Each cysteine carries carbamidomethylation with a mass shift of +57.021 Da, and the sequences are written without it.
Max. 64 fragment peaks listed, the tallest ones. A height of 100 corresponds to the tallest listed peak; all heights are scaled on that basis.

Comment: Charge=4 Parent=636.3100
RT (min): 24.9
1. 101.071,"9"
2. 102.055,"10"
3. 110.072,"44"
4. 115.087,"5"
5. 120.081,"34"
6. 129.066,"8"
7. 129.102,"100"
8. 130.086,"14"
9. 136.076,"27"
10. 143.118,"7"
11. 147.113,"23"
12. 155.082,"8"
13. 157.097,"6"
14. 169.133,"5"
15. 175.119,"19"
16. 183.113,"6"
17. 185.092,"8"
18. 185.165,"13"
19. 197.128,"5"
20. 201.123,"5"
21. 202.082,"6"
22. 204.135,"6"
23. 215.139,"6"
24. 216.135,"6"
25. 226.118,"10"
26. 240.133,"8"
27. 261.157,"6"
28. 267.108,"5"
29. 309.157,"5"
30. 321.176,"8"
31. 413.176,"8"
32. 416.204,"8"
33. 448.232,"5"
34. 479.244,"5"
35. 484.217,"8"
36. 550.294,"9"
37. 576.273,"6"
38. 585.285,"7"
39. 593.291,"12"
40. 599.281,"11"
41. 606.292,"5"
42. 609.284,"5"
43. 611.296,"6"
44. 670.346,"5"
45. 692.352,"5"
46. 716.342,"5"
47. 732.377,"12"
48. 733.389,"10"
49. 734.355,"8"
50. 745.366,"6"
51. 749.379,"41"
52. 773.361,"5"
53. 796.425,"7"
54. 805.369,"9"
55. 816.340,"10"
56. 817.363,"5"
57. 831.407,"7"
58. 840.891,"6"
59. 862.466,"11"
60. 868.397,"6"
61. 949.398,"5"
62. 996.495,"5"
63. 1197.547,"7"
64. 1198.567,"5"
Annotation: 147.113 (y1 +K), 321.176 (y3 +SS), 479.244 (y5 +SA), 593.291 (y6 +N), 692.352 (y7 +V), 749.379 (y8 +G), 862.466 (y9 +I), 1197.547 (b10), 599.281 (b10++), 805.369 (b15++), 840.891 (b16++ +A), 1198.567 (b24++), 129.102 (y1-H2O), 130.086 (y1-NH3), 216.135 (y2-H2O), 576.273 (y6-NH3), 202.082 (SGG internal), 413.176 (PSGGN internal), 484.217 (PSGGNA internal), 102.055 (imm(E)), 120.081 (imm(F))
What it could be:
* KVSRM(ox)EDTSFPSGGNAIGVNSASSK | 0.90
PTMs: oxidation on M5
Formula: C104H172N32O40S
Matched intensity: 48%
Backbone bonds with an ion: 9 of 24
Protein: Protein enabled homolog (ENAH, Q8N8S7)
Residues: 403-427
Measured neutral mass: 2541.211 Da
Stretches of unproven order: K1-F10, P11-N15, S21-A22

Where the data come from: Sampled organism(s): Homo sapiens. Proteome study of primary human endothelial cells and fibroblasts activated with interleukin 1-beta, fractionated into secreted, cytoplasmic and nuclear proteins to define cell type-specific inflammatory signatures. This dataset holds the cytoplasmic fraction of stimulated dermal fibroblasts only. Cells stimulated with interleukin 1-beta, fractionated into cytoplasmic protein fraction, digested for bottom-up proteomics; data-dependent acquisition on a Q Exactive orbitrap, MaxQuant label-free quantification. The sample: material: primary fibroblasts; treatment: interleukin 1-beta; extract: cytoplasmic fraction; method: Q Exactive, data-dependent, label-free. The protease used was trypsin. Peptides were fragmented with HCD.